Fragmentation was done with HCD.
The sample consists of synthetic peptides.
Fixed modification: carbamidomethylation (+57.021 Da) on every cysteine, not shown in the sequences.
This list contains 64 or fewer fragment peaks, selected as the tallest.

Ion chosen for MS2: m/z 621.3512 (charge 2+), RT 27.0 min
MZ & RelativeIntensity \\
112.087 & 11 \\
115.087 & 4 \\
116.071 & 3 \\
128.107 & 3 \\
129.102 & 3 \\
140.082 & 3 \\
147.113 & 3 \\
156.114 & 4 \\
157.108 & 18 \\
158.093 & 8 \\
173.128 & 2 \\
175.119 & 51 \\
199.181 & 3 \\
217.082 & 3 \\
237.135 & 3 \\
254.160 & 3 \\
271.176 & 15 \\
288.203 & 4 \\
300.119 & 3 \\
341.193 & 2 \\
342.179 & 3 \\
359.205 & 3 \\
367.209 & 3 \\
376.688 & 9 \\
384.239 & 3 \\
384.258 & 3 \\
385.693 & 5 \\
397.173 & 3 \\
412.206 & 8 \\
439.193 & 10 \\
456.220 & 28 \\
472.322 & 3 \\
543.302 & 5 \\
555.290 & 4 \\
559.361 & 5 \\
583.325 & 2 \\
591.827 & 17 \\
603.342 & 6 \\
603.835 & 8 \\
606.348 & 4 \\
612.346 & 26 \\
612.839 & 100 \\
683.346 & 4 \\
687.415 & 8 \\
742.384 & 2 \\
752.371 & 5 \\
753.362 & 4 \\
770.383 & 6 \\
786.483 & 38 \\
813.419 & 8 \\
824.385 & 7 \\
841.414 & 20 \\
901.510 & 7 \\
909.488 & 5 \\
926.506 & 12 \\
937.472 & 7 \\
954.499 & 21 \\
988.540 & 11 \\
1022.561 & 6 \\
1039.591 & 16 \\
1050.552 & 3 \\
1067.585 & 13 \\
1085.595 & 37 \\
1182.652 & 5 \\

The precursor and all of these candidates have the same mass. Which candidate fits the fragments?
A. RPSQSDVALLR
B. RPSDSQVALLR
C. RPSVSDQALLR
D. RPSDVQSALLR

RPSDVQSALLR, choice D. For the b and y ions, the match counts are 14 for A, 16 for B, 14 for C and 21 for D.

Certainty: 0.99
Marked peaks: 175.119 y1+, 288.203 y2+, 472.322 y4+, 559.361 y5+, 687.415 y6+, 786.483 y7+, 901.510 y8+, 988.540 y9+, 1085.595 y10+, 543.302 y10++, 254.160 b2+, 341.193 b3+, 456.220 b4+, 555.290 b5+, 683.346 b6+, 342.179 b6++, 770.383 b7+, 385.693 b7++, 841.414 b8+, 954.499 b9+, 1067.585 b10+, 157.108 y1-H2O+, 158.093 y1-NH3+, 271.176 y2-NH3+, 384.258 y3-NH3+, 237.135 b2-NH3+, 439.193 b4-NH3+, 752.371 b7-H2O+, 753.362 b7-NH3+, 376.688 b7-H2O++, 824.385 b8-NH3+, 412.206 b8-H2O++, 937.472 b9-NH3+, 1050.552 b10-NH3+, 742.384 a7+, 813.419 a8+, 926.506 a9+, 1039.591 a10+, 612.346 p-H2O++, 612.839 p-NH3++, 300.119 int PSD, 112.087 immonium R-NH3